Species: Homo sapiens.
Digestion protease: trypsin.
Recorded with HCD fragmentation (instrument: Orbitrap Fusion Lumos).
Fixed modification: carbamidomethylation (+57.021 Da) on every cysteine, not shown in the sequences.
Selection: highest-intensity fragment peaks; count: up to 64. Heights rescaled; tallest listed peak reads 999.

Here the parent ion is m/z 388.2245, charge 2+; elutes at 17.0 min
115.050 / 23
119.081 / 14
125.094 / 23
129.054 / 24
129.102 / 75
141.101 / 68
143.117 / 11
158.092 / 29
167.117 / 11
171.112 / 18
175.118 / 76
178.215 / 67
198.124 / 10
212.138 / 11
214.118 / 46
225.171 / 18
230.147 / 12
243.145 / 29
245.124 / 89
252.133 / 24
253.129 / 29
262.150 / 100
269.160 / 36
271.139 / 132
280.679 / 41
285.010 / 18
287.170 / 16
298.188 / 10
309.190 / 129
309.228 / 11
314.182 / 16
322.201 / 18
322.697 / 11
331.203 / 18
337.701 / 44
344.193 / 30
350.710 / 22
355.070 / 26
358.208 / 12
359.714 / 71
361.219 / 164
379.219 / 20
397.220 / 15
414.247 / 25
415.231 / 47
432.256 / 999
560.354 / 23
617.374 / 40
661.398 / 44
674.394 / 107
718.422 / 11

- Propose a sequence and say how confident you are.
  GGTKEKR (0.90)

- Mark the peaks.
  175.12 = y1 +R, 432.26 = y3 +EK, 560.35 = y4 +K, 280.68 = y4++, 661.40 = y5 +T, 331.20 = y5++, 718.42 = y6 +G, 359.71 = y6++, 115.05 = b2 +GG, 344.19 = b4 +TK, 158.09 = y1-NH3, 414.25 = y3-H2O, 415.23 = y3-NH3, 322.20 = y5-H2O++, 350.71 = y6-H2O++, 379.22 = p-H2O++, 269.16 = GTK-H2O internal, 287.17 = GTK internal

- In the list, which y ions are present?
  y1, y3, y4, y5 and y6.